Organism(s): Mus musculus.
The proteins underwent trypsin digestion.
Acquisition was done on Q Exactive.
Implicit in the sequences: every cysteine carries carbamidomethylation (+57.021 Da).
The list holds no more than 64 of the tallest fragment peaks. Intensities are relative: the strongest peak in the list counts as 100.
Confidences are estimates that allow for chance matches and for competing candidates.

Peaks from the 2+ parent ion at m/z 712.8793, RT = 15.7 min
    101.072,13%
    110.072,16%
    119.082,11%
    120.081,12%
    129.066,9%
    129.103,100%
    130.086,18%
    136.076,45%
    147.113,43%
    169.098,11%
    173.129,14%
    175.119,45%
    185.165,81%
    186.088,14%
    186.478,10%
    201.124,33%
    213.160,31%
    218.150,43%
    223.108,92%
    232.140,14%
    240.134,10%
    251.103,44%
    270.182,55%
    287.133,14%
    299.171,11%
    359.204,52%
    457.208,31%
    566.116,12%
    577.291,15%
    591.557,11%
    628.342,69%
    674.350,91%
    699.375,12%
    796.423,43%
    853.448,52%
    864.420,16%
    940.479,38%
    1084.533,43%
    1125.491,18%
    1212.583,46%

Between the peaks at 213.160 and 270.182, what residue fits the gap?
A difference of 57.022 is observed; it matches glycine (G), residue mass 57.021.

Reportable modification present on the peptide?
No modifications to list.

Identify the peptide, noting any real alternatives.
{"VLGAGSSGPAPATPSR": "99%"}

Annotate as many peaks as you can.
101.07 -> int GA-CO, 129.07 -> int GA, 169.10 -> int PA, 175.12 -> y1, 185.17 -> a2, 186.09 -> int GAG, 213.16 -> b2, 240.13 -> int APA, 270.18 -> b3, 299.17 -> int LGAG, 359.20 -> y3, 628.34 -> y6, 699.38 -> y7, 796.42 -> y8, 853.45 -> y9, 940.48 -> y10, 1084.53 -> y12, 1212.58 -> y14